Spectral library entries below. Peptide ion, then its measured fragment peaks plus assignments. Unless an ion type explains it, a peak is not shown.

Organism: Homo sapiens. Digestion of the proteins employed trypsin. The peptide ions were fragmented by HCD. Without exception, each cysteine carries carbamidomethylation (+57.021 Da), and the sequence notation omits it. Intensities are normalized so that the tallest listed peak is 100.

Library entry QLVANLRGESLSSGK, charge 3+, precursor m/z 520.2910
129.10 36 y1-18
130.09 19 y1-17
147.11 17 y1
186.12 15 y2-18
204.13 27 y2
214.16 23 a2
224.14 38 b2-18
291.17 24 y3
324.19 14 b3-17
378.20 21 y4
514.29 64 parent-18(3+)
517.29 19 y10(2+)
525.79 18 b10-18(2+)
574.31 40 y11(2+)
578.32 15 y6
582.33 10 b11-18(2+)
600.83 10 y12-18(2+)
609.83 100 y12(2+)
659.36 73 y13(2+)
764.38 11 y8
Certainty: 0.99